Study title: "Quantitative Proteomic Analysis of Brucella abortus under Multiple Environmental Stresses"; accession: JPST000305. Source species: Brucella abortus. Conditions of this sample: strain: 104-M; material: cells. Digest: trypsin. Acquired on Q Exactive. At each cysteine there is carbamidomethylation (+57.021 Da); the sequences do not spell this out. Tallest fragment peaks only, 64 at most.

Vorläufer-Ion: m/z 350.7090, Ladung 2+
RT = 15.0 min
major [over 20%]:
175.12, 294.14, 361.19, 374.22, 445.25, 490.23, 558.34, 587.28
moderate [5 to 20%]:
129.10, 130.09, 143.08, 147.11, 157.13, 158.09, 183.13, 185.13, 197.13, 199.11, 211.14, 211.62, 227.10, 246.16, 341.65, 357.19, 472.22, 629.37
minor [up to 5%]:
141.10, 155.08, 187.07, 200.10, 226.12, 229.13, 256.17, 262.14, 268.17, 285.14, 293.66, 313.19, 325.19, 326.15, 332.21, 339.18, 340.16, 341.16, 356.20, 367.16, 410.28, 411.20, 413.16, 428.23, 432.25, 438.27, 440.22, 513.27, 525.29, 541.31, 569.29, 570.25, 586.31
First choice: AALAQAR, high, 99%
Molecular formula: C29H53N11O9; Monoisotopic mass: 699.4028 Da; Precursor error: +1.0 ppm; Neutral mass: 699.403 Da
Marked peaks:
143.08  b2
158.09  y1-17
175.12  y1
229.13  y2-17
246.16  y2
256.17  b3
313.19  int LAQ
356.20  y3-18
357.19  y3-17
374.22  y3
428.23  y4-17
445.25  y4
541.31  y5-17
558.34  y5
629.37  y6